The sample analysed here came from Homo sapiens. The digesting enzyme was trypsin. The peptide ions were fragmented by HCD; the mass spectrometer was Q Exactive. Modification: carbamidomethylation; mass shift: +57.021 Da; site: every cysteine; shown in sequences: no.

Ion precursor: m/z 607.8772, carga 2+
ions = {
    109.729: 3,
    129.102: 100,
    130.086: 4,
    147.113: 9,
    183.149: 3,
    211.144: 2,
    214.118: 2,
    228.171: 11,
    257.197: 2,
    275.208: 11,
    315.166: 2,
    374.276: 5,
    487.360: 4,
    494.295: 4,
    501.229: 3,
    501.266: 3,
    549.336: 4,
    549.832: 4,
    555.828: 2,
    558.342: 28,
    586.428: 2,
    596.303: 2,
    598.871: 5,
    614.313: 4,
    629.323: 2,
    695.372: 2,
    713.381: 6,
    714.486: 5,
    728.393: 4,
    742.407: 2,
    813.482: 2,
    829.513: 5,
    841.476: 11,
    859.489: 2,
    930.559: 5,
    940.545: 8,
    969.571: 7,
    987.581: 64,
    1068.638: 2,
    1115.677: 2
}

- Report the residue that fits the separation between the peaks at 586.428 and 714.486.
  The gap amounts to 128.058; the matching residue is glutamine (Q) at residue mass 128.059.

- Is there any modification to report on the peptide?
  None.

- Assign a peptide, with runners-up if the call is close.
  1. VKGTDQVLVKK (99%)

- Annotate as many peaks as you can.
  y1-H2O (129.10), y1-NH3 (130.09), y1 (147.11), b2-NH3 (211.14), b2 (228.17), a3 (257.20), y2 (275.21), b6^2 (315.17), y3 (374.28), y4 (487.36), y9^2 (494.30), b5 (501.27), y10-H2O^2 (549.34), y10-NH3^2 (549.83), y10^2 (558.34), y5 (586.43), parent-H2O^2 (598.87), b6 (629.32), y6 (714.49), b7 (728.39), a8 (813.48), y7 (829.51), b8 (841.48), y8 (930.56), b9 (940.55), y9-H2O (969.57), y9 (987.58), b10 (1068.64), y10 (1115.68)

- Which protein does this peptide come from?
  Titin (TTN, Q8WZ42), residues 32211 to 32221.

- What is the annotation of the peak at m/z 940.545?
  m/z 940.545 is labelled b9, which refers to the first 9 residues (VKGTDQVLV), charge 1+.

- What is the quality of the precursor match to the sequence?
  The mass error is +0.3 ppm, as the calculated m/z is 607.8770.

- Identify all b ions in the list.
  b2, b5, b6, b7, b8, b9 and b10.